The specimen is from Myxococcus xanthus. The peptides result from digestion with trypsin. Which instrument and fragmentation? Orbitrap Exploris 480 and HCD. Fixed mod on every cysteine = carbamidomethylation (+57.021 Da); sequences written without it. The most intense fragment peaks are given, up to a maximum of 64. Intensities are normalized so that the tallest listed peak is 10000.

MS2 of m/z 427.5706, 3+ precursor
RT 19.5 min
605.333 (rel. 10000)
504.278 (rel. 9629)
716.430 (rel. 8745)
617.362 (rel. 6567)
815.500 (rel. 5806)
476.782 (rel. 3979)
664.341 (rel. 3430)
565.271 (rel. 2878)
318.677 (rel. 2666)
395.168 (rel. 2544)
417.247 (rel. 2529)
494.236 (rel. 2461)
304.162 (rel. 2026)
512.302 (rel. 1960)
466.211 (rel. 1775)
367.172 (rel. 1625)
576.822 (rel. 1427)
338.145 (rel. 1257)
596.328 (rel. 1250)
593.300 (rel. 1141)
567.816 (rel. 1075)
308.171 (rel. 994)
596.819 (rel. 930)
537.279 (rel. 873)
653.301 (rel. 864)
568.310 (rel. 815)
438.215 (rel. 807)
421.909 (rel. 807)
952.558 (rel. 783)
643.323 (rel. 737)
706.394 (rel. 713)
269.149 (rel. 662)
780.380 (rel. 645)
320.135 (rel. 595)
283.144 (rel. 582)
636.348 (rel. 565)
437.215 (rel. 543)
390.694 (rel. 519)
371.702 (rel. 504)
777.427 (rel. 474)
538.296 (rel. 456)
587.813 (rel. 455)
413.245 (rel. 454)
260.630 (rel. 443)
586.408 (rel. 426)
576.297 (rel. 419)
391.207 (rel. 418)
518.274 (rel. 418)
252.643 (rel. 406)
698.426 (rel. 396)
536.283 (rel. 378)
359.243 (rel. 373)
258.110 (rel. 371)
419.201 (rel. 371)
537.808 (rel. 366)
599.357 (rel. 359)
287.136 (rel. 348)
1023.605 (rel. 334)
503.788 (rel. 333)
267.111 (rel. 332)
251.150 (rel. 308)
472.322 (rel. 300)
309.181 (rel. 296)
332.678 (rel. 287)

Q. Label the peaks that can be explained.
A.
304.162: y2
417.247: y3
504.278: y4
252.643: y4²⁺
617.362: y5
309.181: y5²⁺
716.430: y6
815.500: y7
952.558: y8
476.782: y8²⁺
1023.605: y9
512.302: y9²⁺
576.822: y10²⁺
605.333: y11²⁺
258.110: b3
565.271: b6
283.144: b6²⁺
664.341: b7
332.678: b7²⁺
777.427: b8
287.136: y2-NH3
599.357: y5-H2O
698.426: y6-H2O
503.788: y9-NH3²⁺
567.816: y10-H2O²⁺
568.310: y10-NH3²⁺
596.328: y11-H2O²⁺
596.819: y11-NH3²⁺
537.279: a6
636.348: a7
308.171: internal-AHV
320.135: internal-EAH-H2O
338.145: internal-EAH
395.168: internal-GEAH
437.215: internal-EAHV

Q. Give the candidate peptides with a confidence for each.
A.
  AGEAHVVLSLER [99%]

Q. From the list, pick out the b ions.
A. b3, b6, b7 and b8.

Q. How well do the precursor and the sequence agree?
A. A theoretical m/z of 427.5701 puts the error at +1.2 ppm.

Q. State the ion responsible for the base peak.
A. It is y11²⁺ at m/z 605.333: the last 11 residues (GEAHVVLSLER), charge 2+.